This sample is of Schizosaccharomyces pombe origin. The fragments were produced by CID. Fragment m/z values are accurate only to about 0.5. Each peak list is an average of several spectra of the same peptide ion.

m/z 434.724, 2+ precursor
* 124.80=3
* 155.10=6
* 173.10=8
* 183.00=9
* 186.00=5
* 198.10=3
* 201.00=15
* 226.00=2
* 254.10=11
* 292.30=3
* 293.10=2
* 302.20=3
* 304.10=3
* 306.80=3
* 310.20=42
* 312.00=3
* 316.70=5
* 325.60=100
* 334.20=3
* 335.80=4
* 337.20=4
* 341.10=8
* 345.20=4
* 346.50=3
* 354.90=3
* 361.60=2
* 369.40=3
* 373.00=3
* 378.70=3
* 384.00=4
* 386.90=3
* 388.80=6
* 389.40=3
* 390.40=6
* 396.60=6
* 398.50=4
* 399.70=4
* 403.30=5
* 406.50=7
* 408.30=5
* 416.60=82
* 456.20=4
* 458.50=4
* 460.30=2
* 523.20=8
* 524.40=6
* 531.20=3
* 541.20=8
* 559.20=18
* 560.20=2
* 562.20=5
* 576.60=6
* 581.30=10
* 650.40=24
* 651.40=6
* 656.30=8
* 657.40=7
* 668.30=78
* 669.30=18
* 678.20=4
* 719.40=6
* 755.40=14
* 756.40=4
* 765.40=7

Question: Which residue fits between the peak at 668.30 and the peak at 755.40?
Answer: The step is 87.10; serine (S) has residue mass 87.03 and matches it.

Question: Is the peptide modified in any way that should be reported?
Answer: No reportable modification.

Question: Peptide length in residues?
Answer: Its length is 8 residues.

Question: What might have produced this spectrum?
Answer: LSSGVDYK (very strong, 99%)

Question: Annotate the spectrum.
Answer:
310.20: y2 +YK
581.30: y5 +GVD
668.30: y6 +S
755.40: y7 +S
201.00: b2 +LS
345.20: b4 +SG
559.20: b6 +VD
650.40: y6-H2O
183.00: b2-H2O
541.20: b6-H2O
173.10: a2
560.20: b6 isotope
651.40: y6-H2O isotope
669.30: y6 isotope
756.40: y7 isotope